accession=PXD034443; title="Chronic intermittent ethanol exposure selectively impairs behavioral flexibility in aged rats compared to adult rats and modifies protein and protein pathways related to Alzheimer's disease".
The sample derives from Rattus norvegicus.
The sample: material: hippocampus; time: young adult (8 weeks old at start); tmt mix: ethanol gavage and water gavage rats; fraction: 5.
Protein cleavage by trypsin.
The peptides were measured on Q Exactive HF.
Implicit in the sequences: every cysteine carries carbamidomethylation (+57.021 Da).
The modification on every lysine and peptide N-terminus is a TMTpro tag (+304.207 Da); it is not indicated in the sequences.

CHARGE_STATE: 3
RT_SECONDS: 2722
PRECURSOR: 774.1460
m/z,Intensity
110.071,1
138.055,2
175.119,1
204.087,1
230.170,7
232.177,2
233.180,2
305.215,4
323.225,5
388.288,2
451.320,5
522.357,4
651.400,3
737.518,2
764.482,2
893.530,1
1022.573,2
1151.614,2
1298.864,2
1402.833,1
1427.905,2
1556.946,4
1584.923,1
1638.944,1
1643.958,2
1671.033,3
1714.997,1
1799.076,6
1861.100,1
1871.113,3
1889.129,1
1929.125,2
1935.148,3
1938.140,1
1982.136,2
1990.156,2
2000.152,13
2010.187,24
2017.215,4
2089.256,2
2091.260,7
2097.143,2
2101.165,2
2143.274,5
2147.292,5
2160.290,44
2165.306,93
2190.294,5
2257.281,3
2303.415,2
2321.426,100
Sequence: KKEEELEAK, strong
Elemental formula: C79[13C]28H182N16[15N]8O30 | Calculated monoisotopic mass: 2319.4156 Da | Intensity explained: 10% | Bond coverage: 8 of 8 | Neutral mass: 2319.416 Da | Residues whose order the peaks leave open: none
Marked peaks: 451.320 y1 | 522.357 y2 | 651.400 y3 | 764.482 y4 | 893.530 y5 | 1022.573 y6 | 1151.614 y7 | 737.518 b1 | 1298.864 b3 | 1427.905 b4 | 1556.946 b5 | 1799.076 b7 | 305.215 cleaved tag